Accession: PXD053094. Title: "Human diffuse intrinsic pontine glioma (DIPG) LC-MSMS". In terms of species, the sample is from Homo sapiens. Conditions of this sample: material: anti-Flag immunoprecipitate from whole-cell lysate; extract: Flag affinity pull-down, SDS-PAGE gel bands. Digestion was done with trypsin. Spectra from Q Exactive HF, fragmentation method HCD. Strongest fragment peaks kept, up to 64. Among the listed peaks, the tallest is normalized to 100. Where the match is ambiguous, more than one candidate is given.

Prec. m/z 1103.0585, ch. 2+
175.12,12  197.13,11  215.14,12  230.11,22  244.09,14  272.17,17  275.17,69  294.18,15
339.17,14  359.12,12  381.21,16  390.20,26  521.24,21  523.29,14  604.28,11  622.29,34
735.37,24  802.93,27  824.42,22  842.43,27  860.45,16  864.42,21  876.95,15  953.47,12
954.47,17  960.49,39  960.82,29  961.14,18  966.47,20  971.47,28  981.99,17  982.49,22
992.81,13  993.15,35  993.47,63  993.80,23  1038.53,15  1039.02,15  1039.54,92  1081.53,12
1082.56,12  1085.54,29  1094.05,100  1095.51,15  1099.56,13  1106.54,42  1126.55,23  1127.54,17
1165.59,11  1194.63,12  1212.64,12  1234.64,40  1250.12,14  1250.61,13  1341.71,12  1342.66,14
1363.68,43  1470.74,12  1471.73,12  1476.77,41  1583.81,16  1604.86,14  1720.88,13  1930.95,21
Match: ELNEDKLEKLEELTMDGAK (99%)
Modifications: none
Molecular formula: C93H157N23O36S
Error: +6.4 ppm
Cleavages seen: 15 of 18
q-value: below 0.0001
Protein match: Nucleolar protein 56 (NOP56, O00567)
Position in protein: 222-240
Measured neutral mass: 2204.102 Da
Stretches of unproven order: N3-E4, G17-K19
Labelled peaks: 215.14 = a2; 244.09 = internal NE; 275.17 = y3; 339.17 = b3-H2O; 359.12 = internal NED; 390.20 = y4; 521.24 = y5; 604.28 = y6-H2O; 622.29 = y6; 735.37 = y7; 802.93 = y14 2+; 824.42 = b7-H2O; 842.43 = b7; 860.45 = y15 2+; 864.42 = y8; 953.47 = b8-H2O; 971.47 = b8; 981.99 = y17 2+; 982.49 = y17 2+ 13C; 993.47 = y9; 1038.53 = y18 2+; 1094.05 = p-H2O 2+; 1099.56 = b9; 1106.54 = y10; 1194.63 = b10-H2O; 1212.64 = b10; 1234.64 = y11; 1341.71 = b11; 1363.68 = y12; 1470.74 = b12; 1471.73 = b12 13C; 1476.77 = y13; 1583.81 = b13; 1604.86 = y14; 1930.95 = b16